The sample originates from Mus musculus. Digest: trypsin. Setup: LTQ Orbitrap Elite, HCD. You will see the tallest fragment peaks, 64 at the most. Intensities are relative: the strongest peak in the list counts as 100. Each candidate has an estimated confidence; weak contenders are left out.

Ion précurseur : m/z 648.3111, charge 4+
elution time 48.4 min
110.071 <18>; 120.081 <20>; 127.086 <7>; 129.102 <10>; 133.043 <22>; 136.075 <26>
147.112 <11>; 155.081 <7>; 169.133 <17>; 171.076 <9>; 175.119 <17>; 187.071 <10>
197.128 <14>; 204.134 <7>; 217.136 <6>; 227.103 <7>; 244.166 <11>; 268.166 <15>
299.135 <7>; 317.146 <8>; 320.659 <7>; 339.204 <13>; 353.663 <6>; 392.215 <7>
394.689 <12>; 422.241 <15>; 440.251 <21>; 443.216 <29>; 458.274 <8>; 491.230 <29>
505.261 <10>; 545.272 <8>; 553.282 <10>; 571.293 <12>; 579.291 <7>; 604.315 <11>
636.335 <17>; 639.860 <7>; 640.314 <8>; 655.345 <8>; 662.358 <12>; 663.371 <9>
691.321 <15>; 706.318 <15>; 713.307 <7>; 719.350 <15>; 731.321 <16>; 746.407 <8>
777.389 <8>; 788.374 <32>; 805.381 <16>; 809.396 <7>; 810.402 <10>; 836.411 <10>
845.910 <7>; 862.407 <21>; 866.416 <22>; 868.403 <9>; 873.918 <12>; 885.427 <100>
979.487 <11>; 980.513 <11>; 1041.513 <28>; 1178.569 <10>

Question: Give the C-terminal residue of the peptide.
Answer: Residue: arginine (R).

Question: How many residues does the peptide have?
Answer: Length: 25 residues.

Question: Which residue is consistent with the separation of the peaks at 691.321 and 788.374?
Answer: For a gap of 97.053, the match is proline (P), with residue mass 97.053.

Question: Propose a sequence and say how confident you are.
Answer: PVAATMC[+57.0215]IGPEGDLHGVPPGEC[+57.0215]AVR [0.99]

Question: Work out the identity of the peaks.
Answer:
110.071,Imm-H
127.086,int(GP-CO)
133.043,Imm-C(cam)
155.081,int(GP)
169.133,a2
175.119,y1
187.071,int(EG)
197.128,b2
227.103,int(PE)
268.166,b3
339.204,b4
394.689,y7(2+)
422.241,b5-H2O
440.251,b5
443.216,y8(2+)
505.261,y4
553.282,b6-H2O
571.293,b6
691.321,y6
713.307,b7-H2O
731.321,b7
788.374,y7
836.411,y16-H2O(2+)
868.403,y8-NH3
873.918,y17(2+)
885.427,y8
1041.513,y10
1178.569,y11

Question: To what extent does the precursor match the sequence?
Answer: The calculated m/z equals 648.3107; accordingly, the error equals +0.6 ppm.

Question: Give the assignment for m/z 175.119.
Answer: The signal at m/z 175.119 is annotated y1: the last residue (R), charge 1+.

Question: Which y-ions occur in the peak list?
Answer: y1, y4, y6, y7, y8, y10, y11 and y17.

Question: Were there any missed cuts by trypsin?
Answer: There are none.